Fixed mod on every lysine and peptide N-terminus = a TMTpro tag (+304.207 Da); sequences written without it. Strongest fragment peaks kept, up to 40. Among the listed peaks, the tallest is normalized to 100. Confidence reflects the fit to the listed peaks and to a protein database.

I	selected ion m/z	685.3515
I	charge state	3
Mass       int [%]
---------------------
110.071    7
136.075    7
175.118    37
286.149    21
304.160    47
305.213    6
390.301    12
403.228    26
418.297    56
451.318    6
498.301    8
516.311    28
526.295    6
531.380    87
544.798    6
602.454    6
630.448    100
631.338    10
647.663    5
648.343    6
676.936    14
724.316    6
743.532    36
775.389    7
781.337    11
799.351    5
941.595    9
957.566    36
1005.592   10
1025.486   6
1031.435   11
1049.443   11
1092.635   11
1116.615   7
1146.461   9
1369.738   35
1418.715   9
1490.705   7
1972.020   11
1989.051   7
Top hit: IIVIM[Oxidation]DSYGSDLVER plus an aluminium ion in place of three protons (+23.958 Da), site not determined (prob. 0.90)
Species: Mus musculus
Fragment matches: immonium Y at 136.075 | y1+ at 175.118 | y2-H2O+ at 286.149 | y2+ at 304.160 | tag ion at 305.213 | a1+ at 390.301 | y3+ at 403.228 | b1+ at 418.297 | y4-H2O+ at 498.301 | y4+ at 516.311 | b2+ at 531.380 | a3+ at 602.454 | b3+ at 630.448 | y6-H2O+ at 724.316 | b4+ at 743.532 | y7-H2O+ at 781.337 | y7+ at 799.351 | b6-CH4SO+ at 941.595 | b6+ at 1005.592 | y9-H2O+ at 1031.435 | y9+ at 1049.443 | y10-H2O+ at 1146.461

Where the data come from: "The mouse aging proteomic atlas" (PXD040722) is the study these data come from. The analysed material came from Mus musculus. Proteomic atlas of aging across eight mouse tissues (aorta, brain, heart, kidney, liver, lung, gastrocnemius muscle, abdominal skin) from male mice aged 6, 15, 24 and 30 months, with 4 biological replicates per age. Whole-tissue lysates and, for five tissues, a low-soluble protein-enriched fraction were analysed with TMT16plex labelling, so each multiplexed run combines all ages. The peptides result from digestion with trypsin. The experiment used Orbitrap Fusion Lumos as its mass spectrometer.